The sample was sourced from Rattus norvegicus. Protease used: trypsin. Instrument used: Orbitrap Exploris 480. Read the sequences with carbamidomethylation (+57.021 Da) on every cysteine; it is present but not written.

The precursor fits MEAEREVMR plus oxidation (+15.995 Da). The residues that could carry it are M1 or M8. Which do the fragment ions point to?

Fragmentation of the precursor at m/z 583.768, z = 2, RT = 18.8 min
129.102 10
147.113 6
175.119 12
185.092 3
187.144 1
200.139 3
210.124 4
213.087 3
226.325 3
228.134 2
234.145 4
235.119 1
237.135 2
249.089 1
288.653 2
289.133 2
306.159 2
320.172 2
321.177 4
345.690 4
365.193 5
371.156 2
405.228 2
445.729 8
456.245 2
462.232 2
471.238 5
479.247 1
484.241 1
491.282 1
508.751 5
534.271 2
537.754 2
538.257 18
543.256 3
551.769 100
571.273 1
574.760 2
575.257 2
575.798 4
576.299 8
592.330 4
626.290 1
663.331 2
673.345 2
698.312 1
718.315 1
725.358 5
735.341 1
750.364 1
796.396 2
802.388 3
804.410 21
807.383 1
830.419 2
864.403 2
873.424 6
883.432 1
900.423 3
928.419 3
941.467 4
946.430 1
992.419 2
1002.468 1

The location is M1: M(+15.99)EAEREVMR. Checked against y5^2+ at 345.690, y3 at 405.228 and y7^2+ at 445.729: M1 fits, no fit for M8.

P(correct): 99%
Fragment annotation: y1 = 175.119, b2-CH4SO = 213.087, a2 = 249.089, y2-NH3 = 289.133, y2 = 306.159, y5^2+ = 345.690, y3 = 405.228, y7^2+ = 445.729, y4 = 534.271, precursor-CH4SO^2+ = 551.769, precursor-H2O^2+ = 574.760, precursor-NH3^2+ = 575.257, y5-NH3 = 673.345, b6-CH4SO = 698.312, y6-NH3 = 802.388, y7-NH3 = 873.424, b8-CH4SO = 928.419, b8 = 992.419, y8-NH3 = 1002.468
Likely interfering peptide: VQRPEDASGGSSPSGTSK, charge 3, m/z 582.95; its peaks: y1 = 147.113, b2 = 228.134, y2 = 234.145, y5 = 479.247, y6 = 576.299, y7 = 663.331, b6 = 725.358, y8 = 750.364, b7 = 796.396, y9 = 807.383, y10 = 864.403, b8 = 883.432